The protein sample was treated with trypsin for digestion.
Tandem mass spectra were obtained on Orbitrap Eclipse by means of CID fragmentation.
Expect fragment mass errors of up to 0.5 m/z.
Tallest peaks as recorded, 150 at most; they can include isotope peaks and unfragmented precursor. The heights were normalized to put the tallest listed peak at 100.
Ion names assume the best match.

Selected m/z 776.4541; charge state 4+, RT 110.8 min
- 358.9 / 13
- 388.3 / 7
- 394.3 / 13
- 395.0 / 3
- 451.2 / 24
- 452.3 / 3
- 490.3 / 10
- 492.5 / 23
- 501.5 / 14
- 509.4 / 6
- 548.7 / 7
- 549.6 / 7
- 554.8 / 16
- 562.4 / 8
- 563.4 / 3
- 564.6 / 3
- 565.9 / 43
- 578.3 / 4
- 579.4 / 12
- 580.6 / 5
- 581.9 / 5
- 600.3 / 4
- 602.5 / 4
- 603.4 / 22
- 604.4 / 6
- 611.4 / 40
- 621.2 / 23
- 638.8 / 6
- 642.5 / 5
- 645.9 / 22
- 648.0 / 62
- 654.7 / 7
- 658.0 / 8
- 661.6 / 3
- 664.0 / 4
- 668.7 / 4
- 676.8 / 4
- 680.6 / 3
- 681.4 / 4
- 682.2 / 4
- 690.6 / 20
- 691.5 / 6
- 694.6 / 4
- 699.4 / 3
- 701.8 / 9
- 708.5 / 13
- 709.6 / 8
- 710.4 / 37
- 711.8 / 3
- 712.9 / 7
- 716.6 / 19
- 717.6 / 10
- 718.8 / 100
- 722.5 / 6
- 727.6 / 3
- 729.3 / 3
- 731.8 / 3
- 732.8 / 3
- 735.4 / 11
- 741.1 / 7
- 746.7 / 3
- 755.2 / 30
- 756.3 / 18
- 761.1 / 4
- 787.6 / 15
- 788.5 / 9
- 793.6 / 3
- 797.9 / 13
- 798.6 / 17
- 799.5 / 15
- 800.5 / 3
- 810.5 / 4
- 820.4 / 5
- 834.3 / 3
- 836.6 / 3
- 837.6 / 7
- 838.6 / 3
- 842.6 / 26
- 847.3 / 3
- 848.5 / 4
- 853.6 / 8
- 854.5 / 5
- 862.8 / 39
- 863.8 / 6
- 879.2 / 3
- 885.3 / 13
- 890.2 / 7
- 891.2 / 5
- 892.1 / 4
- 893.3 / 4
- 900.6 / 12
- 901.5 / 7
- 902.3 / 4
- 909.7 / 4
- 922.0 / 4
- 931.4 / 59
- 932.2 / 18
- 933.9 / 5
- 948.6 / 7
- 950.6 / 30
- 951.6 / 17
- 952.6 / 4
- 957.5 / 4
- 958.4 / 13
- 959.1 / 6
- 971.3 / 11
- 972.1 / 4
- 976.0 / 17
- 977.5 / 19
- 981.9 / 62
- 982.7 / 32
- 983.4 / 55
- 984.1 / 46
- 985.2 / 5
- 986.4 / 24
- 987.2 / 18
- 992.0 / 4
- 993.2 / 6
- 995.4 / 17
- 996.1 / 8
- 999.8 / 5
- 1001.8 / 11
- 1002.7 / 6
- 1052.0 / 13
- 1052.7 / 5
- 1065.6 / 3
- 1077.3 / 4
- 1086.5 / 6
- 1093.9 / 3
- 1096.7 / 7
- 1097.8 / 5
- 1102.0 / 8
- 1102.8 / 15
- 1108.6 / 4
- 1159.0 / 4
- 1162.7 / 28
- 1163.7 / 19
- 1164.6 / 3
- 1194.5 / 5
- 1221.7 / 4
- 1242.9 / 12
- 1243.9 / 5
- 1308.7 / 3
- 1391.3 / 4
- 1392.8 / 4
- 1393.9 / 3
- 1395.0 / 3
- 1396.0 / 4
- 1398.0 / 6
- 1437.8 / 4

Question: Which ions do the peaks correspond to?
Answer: 490.3 b(2); 562.4 y(2)-17; 563.4 y(2)-17 M+1; 579.4 y(2); 580.6 y(2) M+1; 603.4 b(3); 604.4 b(3) M+1; 648.0 b(12)^3; 690.6 b(10)^2; 701.8 y(12)^3; 708.5 y(3); 709.6 y(3) M+1; 716.6 b(4); 717.6 b(4) M+1; 718.8 b(14)^3; 735.4 y(13)^3; 755.2 b(11)^2; 787.6 b(5); 788.5 b(5) M+1; 837.6 y(4); 838.6 y(4) M+1; 842.6 b(17)^3; 853.6 y(9)-18^2; 862.8 y(9)^2; 900.6 b(6); 901.5 b(6) M+1; 931.4 y(10)^2; 950.6 y(5); 951.6 y(5) M+1; 971.3 b(12)^2; 995.4 y(11)^2; 1001.8 b(7); 1002.7 b(7) M+1; 1052.0 y(12)^2; 1065.6 y(6); 1162.7 y(7); 1163.7 y(7) M+1; 1242.9 b(9); 1243.9 b(9) M+1

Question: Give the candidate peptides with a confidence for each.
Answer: [TMTpro]-GQLLALTIQHEK[TMTpro]PDLEEQK[TMTpro] [very strong]